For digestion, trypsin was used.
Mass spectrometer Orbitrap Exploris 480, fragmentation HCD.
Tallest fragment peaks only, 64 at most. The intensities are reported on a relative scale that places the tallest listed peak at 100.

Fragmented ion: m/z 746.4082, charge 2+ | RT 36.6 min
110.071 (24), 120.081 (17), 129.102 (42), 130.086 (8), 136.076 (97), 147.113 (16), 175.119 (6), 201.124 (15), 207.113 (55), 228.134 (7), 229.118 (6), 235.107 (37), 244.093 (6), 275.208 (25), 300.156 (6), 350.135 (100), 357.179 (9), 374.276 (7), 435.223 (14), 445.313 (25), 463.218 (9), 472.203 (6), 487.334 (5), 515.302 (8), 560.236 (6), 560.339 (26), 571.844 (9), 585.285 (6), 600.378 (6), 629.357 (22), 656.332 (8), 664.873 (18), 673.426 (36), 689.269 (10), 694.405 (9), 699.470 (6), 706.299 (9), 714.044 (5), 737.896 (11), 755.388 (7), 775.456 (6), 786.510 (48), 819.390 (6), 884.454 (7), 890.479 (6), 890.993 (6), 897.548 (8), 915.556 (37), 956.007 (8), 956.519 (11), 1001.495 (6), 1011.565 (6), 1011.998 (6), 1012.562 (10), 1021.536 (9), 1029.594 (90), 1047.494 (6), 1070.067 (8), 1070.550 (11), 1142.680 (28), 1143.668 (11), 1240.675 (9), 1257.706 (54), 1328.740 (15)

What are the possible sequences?
  YADLNELLDAVKK (0.99)

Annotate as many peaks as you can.
y1-H2O = 129.10 | y1-NH3 = 130.09 | imm. Y = 136.08 | y1 = 147.11 | int DL-CO = 201.12 | a2 = 207.11 | int LN = 228.13 | int DL = 229.12 | b2 = 235.11 | int NE = 244.09 | y2 = 275.21 | int ADL = 300.16 | b3 = 350.14 | int LNE = 357.18 | y3 = 374.28 | a4 = 435.22 | y4 = 445.31 | b4 = 463.22 | int DLNE = 472.20 | y9 2+ = 515.30 | b5-NH3 = 560.24 | y5 = 560.34 | y10 2+ = 571.84 | y11 2+ = 629.36 | y12 2+ = 664.87 | y6 = 673.43 | b6-NH3 = 689.27 | b6 = 706.30 | p-NH3 2+ = 737.90 | y7 = 786.51 | b7 = 819.39 | y8-H2O = 897.55 | y8 = 915.56 | y9-NH3 = 1012.56 | y9 = 1029.59 | b9 = 1047.49 | y10 = 1142.68 | y11-NH3 = 1240.68 | y11 = 1257.71 | y12 = 1328.74

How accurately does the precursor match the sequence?
With a calculated m/z of 746.4063, the error comes to +2.5 ppm.

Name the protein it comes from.
Alcohol dehydrogenase zinc-binding domain protein (Amuc_2116, B2UPP7), residues 235 to 247.